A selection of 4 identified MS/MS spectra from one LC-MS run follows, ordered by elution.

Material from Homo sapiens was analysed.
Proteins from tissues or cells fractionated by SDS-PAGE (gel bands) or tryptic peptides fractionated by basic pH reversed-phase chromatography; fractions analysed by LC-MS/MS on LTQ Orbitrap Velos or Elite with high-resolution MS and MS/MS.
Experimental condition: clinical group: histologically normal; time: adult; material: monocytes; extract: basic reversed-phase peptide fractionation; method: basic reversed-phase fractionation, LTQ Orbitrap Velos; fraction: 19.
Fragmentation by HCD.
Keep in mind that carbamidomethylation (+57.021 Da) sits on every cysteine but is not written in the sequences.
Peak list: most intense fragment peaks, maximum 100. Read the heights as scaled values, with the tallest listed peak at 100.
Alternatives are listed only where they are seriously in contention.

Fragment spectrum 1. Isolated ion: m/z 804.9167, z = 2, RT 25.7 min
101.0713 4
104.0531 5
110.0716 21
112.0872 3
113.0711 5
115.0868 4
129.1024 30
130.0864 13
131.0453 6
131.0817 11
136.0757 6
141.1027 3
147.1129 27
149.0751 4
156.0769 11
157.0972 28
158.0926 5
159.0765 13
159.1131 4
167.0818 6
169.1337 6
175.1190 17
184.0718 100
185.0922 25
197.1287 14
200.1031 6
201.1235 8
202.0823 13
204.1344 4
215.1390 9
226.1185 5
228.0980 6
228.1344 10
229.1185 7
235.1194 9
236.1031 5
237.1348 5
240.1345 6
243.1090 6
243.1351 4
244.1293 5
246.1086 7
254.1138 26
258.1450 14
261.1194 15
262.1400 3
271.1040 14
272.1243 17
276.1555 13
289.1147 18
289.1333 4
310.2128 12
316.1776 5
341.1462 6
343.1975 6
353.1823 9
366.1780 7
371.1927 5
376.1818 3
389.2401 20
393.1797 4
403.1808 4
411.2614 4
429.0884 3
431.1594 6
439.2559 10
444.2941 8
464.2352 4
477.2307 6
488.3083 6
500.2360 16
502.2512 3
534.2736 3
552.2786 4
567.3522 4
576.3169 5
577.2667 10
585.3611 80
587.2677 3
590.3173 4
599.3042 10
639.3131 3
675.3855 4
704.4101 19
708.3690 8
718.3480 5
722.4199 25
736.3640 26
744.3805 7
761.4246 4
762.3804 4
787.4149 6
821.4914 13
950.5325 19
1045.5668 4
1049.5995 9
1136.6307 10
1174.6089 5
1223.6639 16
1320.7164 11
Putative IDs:
- [+43.0058]-SASPSSVEVHPVLEK [almost certain, 99%]
Mods: carbamylation on the N-terminus
Theoretical neutral mass: 1607.8155 Da
Residues the ladder does not order: none
Ions assigned:
184.0718: b2-H2O
585.3611: y5
129.1024: y1-H2O
157.0972: internal SP-CO
147.1129: y1
254.1138: internal SPS-H2O
185.0922: internal SP
722.4199: y6
110.0716: H immonium
389.2401: y3
704.4101: y6-H2O
950.5325: y8
289.1147: b3
272.1243: internal SPS
500.2360: internal PSSVE
1223.6639: y11
261.1194: a3
197.1287: internal PV
258.1450: y2-H2O
271.1040: b3-H2O
821.4914: y7
202.0823: b2
130.0864: y1-NH3
159.0765: internal AS
276.1555: y2
310.2128: internal PVL
131.0817: internal AS-CO
1320.7164: y12
599.3042: internal PSSVEV
1136.6307: y10
439.2559: internal PVLE
1049.5995: y9
215.1390: internal LE-CO
235.1194: internal HP
201.1235: internal VE-CO
366.1780: internal EVH
229.1185: internal VE
488.3083: y4
167.0818: internal SP-H2O
131.0453: b1
169.1337: internal PV-CO
371.1927: internal PSSV
237.1348: internal VH
403.1808: internal SSVE
243.1351: internal LE
567.3522: y5-H2O

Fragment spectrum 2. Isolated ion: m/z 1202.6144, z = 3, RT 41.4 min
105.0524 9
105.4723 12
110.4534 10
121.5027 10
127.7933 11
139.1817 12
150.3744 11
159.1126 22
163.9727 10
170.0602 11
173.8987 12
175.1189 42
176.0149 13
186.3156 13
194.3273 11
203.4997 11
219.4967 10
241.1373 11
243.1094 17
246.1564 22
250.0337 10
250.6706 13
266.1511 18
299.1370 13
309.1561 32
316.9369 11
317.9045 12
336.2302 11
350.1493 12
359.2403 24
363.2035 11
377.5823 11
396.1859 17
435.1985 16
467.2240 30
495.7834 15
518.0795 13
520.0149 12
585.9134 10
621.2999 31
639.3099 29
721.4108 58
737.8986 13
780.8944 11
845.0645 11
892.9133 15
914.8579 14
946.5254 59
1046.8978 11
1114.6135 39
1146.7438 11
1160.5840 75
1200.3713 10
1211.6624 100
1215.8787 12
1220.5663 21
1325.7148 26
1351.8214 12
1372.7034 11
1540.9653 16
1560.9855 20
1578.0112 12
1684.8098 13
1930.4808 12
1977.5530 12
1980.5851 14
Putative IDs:
- SVSGPGPGPGPGLCPGPNVLLNQQNPPAPQPQHLAR [highly likely, 90%]
Mods: only the fixed ones
Theoretical neutral mass: 3604.8321 Da
Residues the ladder does not order: S1-G8, P9-C14, P15-V19, L20-Q24, P27-A28, P29-Q30, P31-H33
Ions assigned:
1211.6624: y11
946.5254: y8
721.4108: y6
175.1189: y1
1114.6135: y10
309.1561: internal NPP
621.2999: b8-H2O
467.2240: b6-H2O
639.3099: b8
1325.7148: y12
359.2403: y3
159.1126: a2
246.1564: y2
1220.5663: b14
266.1511: internal PPA
243.1094: internal NQ
1684.8098: b19
299.1370: internal SGPG
363.2035: internal PPAP

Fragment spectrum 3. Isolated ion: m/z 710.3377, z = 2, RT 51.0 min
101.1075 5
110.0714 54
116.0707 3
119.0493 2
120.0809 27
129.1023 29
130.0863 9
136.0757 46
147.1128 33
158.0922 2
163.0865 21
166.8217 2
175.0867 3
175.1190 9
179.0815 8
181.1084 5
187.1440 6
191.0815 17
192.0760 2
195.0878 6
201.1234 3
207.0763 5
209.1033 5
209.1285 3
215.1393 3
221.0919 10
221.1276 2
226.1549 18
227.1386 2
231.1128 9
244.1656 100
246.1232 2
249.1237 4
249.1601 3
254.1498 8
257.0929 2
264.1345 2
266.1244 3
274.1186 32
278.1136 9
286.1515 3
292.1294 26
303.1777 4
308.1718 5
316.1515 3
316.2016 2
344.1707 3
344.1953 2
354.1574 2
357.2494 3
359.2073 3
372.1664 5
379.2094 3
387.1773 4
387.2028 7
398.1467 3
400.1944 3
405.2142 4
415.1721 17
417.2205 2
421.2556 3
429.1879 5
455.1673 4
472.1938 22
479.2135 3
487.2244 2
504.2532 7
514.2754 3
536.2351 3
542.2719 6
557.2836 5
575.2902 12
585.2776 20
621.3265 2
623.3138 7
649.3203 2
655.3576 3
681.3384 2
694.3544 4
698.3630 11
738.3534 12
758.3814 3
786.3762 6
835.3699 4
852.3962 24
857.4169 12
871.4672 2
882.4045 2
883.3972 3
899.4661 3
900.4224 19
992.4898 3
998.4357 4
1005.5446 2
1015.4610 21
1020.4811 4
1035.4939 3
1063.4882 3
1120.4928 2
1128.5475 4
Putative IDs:
- [+43.0058]-FTLYNYASNQR [almost certain, 99%]
Mods: carbamylation on the N-terminus
Theoretical neutral mass: 1418.6579 Da
Residues the ladder does not order: none
Ions assigned:
136.0757: Y immonium
274.1186: b2-H2O
120.0809: F immonium
292.1294: b2
852.3962: y7
163.0865: a1
1015.4610: y8
191.0815: b1
738.3534: y6
575.2902: y5
175.1190: y1
387.2028: b3-H2O
504.2532: y4
557.2836: y5-H2O
835.3699: y7-NH3
405.2142: b3
303.1777: y2
998.4357: y8-NH3
1128.5475: y9
400.1944: y3-NH3
286.1515: y2-NH3
158.0922: y1-NH3
417.2205: y3
487.2244: y4-NH3
264.1345: a2

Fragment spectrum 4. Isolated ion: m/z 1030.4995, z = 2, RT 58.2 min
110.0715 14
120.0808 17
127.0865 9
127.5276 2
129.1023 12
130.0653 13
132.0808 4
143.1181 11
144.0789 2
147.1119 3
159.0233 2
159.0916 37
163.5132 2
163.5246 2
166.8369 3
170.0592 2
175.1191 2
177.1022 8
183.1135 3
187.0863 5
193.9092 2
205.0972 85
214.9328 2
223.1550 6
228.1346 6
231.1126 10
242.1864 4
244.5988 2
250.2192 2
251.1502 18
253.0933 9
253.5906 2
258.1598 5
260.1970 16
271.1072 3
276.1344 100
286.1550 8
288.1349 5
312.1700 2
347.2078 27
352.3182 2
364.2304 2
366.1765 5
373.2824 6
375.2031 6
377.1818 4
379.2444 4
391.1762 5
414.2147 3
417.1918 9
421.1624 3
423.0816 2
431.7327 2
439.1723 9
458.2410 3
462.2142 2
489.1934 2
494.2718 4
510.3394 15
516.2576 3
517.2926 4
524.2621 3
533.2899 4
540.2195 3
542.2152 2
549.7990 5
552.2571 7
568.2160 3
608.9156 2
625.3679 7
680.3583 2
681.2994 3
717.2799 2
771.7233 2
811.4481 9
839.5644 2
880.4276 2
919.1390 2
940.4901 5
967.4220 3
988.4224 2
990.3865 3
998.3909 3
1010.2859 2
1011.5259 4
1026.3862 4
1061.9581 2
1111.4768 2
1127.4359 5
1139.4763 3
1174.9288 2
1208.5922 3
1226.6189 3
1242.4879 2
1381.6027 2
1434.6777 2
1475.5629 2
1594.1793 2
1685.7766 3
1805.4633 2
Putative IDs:
- FGAVWTGDNTAEWDHLKI [almost certain, 99%]
Mods: none
Theoretical neutral mass: 2058.9799 Da
Residues the ladder does not order: F1-G2, W5-D8, N9-T10, K17-I18
Ions assigned:
276.1344: b3
205.0972: b2
159.0916: W immonium
347.2078: a4
251.1502: internal HL
120.0808: F immonium
260.1970: y2
510.3394: y4
110.0715: H immonium
439.1723: internal WDH
253.0933: internal DH
811.4481: y6
177.1022: a2
286.1550: internal VW
552.2571: internal WDHL
625.3679: y5
223.1550: internal HL-CO
373.2824: y3
228.1346: internal GAV
375.2031: b4
940.4901: y7
258.1598: internal VW-CO
288.1349: internal WT
187.0863: b2-H2O
366.1765: internal DHL
379.2444: internal HLK
494.2718: internal DHLK
242.1864: y2-H2O
1011.5259: y8
458.2410: internal AVWT
1226.6189: y10
568.2160: internal EWDH
414.2147: internal GAVW